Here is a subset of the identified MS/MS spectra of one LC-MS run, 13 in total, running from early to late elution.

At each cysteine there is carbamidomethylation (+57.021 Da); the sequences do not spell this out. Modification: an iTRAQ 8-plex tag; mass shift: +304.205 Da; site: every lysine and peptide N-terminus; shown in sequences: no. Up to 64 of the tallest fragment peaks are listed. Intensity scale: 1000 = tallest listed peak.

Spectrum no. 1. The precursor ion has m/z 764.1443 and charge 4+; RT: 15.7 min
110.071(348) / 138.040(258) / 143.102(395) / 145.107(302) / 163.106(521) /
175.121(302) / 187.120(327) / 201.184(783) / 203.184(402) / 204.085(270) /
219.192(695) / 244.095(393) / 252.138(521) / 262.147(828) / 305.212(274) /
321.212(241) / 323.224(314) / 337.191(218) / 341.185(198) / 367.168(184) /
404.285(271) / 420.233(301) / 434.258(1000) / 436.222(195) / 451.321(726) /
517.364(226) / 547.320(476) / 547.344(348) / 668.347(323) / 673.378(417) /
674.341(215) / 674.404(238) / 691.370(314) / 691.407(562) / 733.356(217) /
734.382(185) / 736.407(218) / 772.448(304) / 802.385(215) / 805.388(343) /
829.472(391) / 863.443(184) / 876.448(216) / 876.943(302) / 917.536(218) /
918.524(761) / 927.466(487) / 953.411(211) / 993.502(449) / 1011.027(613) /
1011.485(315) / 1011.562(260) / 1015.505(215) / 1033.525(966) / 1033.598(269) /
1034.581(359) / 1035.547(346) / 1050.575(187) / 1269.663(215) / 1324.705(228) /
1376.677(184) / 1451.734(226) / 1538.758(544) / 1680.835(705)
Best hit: EIGSVQDPATAAASQANKEEADSR, 90%
PTMs: only the fixed ones
Neutral mass: 3052.548 Da
Peak assignments: 175.121 y1; 262.147 y2; 305.212 whole tag; 341.185 int PATA; 434.258 b1; 547.344 b2; 673.378 b4-18; 674.341 y17^3; 772.448 b5-18; 876.448 y14^2; 876.943 y14^2 isotope; 918.524 b6; 1011.027 y17^2; 1451.734 y10; 1538.758 y11; 1680.835 y13

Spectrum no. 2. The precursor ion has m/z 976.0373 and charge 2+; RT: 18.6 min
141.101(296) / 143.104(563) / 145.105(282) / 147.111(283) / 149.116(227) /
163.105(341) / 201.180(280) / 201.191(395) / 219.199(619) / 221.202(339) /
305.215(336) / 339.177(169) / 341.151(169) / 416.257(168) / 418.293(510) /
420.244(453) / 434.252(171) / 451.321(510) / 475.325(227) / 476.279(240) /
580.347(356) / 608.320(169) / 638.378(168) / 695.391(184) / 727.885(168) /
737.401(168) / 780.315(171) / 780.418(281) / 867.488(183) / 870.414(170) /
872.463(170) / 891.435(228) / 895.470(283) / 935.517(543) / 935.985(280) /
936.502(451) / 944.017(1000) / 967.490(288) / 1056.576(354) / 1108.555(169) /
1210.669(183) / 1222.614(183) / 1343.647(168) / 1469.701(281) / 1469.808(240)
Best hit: IGYSM[Oxidation]IADAEEK, 99%
PTMs: oxidation on M5
Neutral mass: 1950.060 Da
Peak assignments: 305.215 whole tag; 418.293 b1; 451.321 y1; 475.325 b2; 638.378 b3; 872.463 b5; 895.470 y5; 967.490 precursor-17^2; 1056.576 b7

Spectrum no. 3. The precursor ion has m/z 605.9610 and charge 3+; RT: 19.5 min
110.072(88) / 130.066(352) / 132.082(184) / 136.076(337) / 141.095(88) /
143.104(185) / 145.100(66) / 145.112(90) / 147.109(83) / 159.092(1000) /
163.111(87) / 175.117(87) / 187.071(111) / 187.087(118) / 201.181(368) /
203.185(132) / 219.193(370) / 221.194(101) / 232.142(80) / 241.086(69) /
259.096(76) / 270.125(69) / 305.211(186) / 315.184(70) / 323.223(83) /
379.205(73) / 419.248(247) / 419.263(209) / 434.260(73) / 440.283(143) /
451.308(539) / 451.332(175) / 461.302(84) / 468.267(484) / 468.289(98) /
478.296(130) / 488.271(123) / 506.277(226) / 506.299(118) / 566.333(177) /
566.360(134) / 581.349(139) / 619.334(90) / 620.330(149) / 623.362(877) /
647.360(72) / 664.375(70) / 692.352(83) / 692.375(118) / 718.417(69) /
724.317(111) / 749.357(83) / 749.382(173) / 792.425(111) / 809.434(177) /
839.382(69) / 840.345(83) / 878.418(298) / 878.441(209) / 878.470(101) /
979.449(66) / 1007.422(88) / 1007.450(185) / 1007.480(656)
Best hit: NSWGEEWGDK, 99%
PTMs: only the fixed ones
Neutral mass: 1814.861 Da
Peak assignments: 159.092 imm W; 419.263 b1; 478.296 a2; 488.271 b2-18; 506.299 b2; 623.362 y3; 664.375 a3; 692.375 b3; 749.382 b4; 792.425 y4-17; 809.434 y4; 878.441 b5; 1007.480 b6

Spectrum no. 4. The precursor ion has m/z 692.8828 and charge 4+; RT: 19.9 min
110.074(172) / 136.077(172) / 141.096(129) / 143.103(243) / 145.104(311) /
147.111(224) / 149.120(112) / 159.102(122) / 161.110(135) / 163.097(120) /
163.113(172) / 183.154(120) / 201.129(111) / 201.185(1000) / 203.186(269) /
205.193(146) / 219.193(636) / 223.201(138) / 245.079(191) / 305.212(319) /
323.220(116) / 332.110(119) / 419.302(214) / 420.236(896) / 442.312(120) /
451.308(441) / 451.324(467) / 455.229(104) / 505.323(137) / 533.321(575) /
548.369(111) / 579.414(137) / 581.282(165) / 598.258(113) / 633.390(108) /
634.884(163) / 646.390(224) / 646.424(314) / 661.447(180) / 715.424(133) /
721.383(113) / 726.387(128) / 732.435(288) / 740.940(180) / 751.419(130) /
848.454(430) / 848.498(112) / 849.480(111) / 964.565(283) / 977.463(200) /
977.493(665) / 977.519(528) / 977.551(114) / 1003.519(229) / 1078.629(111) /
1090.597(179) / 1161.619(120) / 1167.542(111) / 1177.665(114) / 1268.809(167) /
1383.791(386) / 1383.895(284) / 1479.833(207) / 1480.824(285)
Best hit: DILSDELAQPNGNVDKK, 99%
PTMs: only the fixed ones
Neutral mass: 2767.502 Da
Peak assignments: 305.212 whole tag; 332.110 int SDE; 420.236 b1; 442.312 y2^2; 451.324 y1; 505.323 a2; 533.321 b2; 634.884 y6^2; 715.424 b4-18; 848.454 b5; 977.519 b6; 1090.597 b7; 1161.619 b8

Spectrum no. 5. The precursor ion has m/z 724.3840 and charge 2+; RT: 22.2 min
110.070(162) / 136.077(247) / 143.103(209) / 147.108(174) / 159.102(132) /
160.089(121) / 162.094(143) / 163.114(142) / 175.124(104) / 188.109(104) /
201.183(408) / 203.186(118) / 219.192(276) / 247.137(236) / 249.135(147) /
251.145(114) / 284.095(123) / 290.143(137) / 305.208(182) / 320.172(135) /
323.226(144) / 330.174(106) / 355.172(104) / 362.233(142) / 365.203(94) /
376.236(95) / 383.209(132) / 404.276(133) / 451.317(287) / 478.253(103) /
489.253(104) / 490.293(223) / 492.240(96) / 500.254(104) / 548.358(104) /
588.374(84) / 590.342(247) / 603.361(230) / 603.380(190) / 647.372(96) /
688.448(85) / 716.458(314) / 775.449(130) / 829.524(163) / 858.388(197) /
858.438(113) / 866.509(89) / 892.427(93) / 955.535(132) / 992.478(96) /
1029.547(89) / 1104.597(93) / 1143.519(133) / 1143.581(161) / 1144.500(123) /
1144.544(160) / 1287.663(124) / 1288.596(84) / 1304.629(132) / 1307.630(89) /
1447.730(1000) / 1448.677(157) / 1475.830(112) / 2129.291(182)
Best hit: GLDYIYEDR, 90%
PTMs: only the fixed ones
Neutral mass: 1446.753 Da
Peak assignments: 136.077 imm Y; 290.143 y2; 362.233 b1; 590.342 b3; 858.388 y6; 1029.547 b6; 1447.730 precursor

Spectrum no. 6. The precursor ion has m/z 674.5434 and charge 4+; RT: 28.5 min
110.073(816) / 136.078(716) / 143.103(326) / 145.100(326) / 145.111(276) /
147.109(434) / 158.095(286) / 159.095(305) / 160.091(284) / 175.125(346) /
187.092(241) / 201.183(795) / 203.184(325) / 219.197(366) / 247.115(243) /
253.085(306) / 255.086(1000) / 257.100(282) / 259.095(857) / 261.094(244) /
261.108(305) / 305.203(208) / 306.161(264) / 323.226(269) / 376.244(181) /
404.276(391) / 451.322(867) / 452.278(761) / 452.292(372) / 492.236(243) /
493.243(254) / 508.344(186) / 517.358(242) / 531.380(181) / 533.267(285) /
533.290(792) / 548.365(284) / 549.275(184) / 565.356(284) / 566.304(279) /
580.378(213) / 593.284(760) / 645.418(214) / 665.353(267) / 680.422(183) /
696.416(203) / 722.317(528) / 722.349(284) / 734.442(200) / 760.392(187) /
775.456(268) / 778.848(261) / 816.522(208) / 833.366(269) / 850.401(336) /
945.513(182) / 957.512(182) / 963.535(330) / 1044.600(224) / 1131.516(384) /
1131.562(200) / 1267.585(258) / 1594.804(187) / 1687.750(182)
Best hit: FIDGCYAHCQMGTQETWMR, 99%
PTMs: only the fixed ones
Neutral mass: 2694.144 Da
Peak assignments: 110.073 imm H; 136.078 imm Y; 158.095 y1-17; 306.161 y2; 452.278 b1; 492.236 y3; 565.356 b2; 593.284 y4; 722.317 y5; 778.848 b10^2; 833.366 y6-17; 850.401 y6; 1131.562 b7; 1687.750 b11

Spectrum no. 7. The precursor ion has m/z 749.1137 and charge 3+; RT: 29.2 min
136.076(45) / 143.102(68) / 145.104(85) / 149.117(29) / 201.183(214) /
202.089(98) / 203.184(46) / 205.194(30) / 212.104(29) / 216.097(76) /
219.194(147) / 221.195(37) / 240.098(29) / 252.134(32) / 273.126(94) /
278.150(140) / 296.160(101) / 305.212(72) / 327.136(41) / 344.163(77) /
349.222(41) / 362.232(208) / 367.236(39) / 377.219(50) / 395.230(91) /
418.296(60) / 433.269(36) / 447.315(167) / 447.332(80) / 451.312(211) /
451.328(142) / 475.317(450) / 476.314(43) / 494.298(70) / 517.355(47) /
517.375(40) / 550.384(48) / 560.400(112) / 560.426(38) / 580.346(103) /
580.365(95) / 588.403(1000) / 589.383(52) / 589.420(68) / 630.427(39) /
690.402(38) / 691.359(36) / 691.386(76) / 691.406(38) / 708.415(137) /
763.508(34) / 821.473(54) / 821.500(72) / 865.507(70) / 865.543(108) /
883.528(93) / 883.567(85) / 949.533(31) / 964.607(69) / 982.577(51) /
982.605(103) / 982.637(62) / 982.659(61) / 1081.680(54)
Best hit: GLLPPTVVSQQLQEK, 99%
PTMs: only the fixed ones
Neutral mass: 2244.319 Da
Peak assignments: 216.097 int SQ; 278.150 int PPT-18; 296.160 int PPT; 305.212 whole tag; 362.232 b1; 395.230 int PPTV; 447.315 a2; 451.312 y1; 475.317 b2; 494.298 int PPTVV; 560.400 a3; 580.365 y2; 588.403 b3; 690.402 y3-18; 691.386 y3-17; 708.415 y3; 821.500 y4; 865.543 b6-18; 883.567 b6; 964.607 b7-18; 982.637 b7; 1081.680 b8

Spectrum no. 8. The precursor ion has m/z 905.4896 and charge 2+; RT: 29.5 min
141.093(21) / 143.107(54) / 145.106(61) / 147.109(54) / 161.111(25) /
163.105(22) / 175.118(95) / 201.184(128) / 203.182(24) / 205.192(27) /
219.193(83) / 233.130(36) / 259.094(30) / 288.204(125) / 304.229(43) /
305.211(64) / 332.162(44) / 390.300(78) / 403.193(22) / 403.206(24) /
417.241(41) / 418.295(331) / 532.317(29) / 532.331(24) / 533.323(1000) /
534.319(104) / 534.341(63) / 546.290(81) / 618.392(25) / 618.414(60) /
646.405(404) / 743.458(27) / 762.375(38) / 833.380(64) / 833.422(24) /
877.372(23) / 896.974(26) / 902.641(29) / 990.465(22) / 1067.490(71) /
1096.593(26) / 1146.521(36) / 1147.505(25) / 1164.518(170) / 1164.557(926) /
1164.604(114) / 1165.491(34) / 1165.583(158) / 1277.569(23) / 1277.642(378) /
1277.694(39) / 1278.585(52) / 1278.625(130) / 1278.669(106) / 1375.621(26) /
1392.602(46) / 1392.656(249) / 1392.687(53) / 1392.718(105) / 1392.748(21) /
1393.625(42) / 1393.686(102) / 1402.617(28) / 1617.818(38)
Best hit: IDIPYAASEEELR, 99%
PTMs: only the fixed ones
Neutral mass: 1808.965 Da
Peak assignments: 175.118 y1; 259.094 int EE; 288.204 y2; 305.211 whole tag; 332.162 int PYA; 390.300 a1; 417.241 y3; 418.295 b1; 533.323 b2; 546.290 y4; 618.414 a3; 646.405 b3; 743.458 b4; 762.375 y6; 896.974 precursor-17^2; 1067.490 y9; 1146.521 y10-18; 1147.505 y10-17; 1164.557 y10; 1277.642 y11; 1375.621 y12-17; 1392.656 y12; 1617.818 b12-18

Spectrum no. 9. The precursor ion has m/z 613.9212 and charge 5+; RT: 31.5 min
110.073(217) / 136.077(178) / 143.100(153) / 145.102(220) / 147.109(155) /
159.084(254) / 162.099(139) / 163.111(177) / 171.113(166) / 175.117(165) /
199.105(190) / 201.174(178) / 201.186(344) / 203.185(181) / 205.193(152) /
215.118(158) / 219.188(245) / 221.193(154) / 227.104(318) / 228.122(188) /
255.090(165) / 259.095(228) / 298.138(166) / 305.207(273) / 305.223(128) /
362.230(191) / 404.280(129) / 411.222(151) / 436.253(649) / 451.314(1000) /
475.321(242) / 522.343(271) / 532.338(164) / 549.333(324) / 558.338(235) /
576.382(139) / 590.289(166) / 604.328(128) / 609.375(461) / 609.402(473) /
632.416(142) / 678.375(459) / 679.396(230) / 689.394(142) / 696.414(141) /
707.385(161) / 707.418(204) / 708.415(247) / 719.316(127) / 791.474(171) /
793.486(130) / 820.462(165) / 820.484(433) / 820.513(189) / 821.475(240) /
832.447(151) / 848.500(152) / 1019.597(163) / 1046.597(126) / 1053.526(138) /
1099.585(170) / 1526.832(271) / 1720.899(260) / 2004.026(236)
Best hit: MIELGITGPEGHALSRPAVLEGEATGR, 90%
PTMs: only the fixed ones
Neutral mass: 3064.570 Da
Peak assignments: 110.073 imm H; 175.117 y1; 215.118 y2-17; 436.253 b1; 549.333 b2; 590.289 y6; 678.375 b3; 791.474 b4; 832.447 y16^2; 848.500 b5; 1099.585 y11; 1526.832 y15; 1720.899 y17; 2004.026 y20

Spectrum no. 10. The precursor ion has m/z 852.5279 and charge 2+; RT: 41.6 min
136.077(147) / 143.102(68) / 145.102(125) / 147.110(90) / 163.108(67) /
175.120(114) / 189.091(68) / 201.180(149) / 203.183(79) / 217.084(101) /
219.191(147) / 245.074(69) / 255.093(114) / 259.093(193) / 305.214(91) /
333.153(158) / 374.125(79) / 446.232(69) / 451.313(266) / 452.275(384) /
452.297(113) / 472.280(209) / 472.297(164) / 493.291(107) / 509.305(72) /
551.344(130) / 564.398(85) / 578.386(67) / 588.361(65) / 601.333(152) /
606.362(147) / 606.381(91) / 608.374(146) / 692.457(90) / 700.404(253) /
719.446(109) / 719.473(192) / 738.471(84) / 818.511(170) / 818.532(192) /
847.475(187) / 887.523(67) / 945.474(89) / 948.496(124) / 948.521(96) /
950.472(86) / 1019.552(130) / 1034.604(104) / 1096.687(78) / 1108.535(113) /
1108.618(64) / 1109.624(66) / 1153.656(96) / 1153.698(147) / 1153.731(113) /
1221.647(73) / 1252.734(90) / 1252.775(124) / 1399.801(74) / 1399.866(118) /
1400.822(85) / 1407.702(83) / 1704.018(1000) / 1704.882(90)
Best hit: FVGPITPTVLSLR, 90%
PTMs: only the fixed ones
Neutral mass: 1703.041 Da
Peak assignments: 175.120 y1; 305.214 whole tag; 452.275 b1; 551.344 b2; 608.374 b3; 818.511 b5; 1096.687 y10; 1153.698 y11; 1252.775 y12

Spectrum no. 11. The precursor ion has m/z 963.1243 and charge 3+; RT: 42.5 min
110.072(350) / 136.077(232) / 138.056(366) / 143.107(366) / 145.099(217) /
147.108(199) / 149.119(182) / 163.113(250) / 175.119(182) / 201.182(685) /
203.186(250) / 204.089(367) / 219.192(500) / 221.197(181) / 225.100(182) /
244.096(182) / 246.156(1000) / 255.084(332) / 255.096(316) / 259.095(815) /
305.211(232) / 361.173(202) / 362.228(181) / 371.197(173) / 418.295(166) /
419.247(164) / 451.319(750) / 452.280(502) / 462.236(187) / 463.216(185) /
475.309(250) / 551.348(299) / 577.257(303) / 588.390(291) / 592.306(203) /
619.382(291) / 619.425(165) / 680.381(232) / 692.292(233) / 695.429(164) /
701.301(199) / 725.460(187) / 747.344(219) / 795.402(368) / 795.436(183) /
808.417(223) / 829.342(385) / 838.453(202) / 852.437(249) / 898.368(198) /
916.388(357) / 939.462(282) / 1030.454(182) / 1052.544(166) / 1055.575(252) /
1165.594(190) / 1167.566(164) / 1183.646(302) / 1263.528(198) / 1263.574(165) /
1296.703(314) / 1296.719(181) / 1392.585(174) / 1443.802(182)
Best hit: FVEDGSLDDNVESFLSHDDTDAR, 99%
PTMs: only the fixed ones
Neutral mass: 2886.351 Da
Peak assignments: 110.072 imm H; 175.119 y1; 246.156 y2; 305.211 whole tag; 452.280 b1; 462.236 y4; 463.216 int VESF; 551.348 b2; 577.257 y5; 680.381 b3; 692.292 y6; 829.342 y7; 852.437 b5; 898.368 y8-18; 916.388 y8; 939.462 b6; 1052.544 b7; 1167.566 b8; 1263.574 y11; 1392.585 y12

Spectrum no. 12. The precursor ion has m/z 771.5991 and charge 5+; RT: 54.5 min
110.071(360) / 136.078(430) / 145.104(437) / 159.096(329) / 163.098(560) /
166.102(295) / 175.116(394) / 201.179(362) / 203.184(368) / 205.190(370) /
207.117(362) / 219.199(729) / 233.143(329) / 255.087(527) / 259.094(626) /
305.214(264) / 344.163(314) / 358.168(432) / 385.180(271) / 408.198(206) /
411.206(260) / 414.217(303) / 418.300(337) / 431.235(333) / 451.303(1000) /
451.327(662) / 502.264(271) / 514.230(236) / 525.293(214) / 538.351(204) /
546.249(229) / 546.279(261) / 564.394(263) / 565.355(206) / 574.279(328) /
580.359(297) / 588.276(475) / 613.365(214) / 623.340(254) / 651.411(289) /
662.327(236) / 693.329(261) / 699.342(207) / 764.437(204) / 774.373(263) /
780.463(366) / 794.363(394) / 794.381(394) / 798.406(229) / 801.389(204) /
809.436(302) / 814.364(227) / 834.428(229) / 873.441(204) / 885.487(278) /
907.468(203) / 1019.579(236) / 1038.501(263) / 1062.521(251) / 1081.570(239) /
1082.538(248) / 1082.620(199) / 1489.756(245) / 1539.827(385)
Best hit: LGDDEFGHMLAGILKENGVVADGITFDQGAR, 90%
PTMs: only the fixed ones
Neutral mass: 3852.959 Da
Peak assignments: 110.071 imm H; 175.116 y1; 305.214 whole tag; 414.217 y4-17; 418.300 b1; 431.235 y4; 588.276 b8^2; 693.329 y6; 774.373 b12^2; 794.381 y7; 834.428 b5; 907.468 y8; 1038.501 b7

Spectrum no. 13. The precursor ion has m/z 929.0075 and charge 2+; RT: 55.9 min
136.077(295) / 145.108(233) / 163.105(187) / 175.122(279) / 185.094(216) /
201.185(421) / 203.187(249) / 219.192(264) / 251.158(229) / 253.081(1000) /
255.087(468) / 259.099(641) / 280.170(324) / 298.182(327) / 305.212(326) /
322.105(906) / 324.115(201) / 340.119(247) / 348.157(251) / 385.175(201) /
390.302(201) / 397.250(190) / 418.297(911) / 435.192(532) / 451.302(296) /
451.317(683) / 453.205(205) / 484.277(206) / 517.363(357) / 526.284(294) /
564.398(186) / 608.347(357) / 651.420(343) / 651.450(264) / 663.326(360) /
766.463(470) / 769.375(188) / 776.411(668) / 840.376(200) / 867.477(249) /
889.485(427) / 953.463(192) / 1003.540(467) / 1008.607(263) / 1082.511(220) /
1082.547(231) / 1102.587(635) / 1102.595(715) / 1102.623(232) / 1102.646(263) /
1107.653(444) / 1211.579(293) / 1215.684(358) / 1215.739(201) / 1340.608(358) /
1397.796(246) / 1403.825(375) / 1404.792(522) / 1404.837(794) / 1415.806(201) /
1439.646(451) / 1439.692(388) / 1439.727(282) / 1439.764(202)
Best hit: LVEELEAMGFSTAR, 90%
PTMs: only the fixed ones
Neutral mass: 1856.000 Da
Peak assignments: 175.122 y1; 305.212 whole tag; 390.302 a1; 418.297 b1; 517.363 b2; 769.375 y7; 1082.547 y10; 1211.579 y11; 1340.608 y12; 1439.692 y13

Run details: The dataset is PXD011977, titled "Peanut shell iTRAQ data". The biological material was derived from Arachis hypogaea. Experimental condition: run type: fraction series; material: shell; extract: high-pH reversed-phase peptide fraction; itraq channels: mixed treatment conditions. The sample was digested using trypsin. The mass spectrometer was TripleTOF 5600.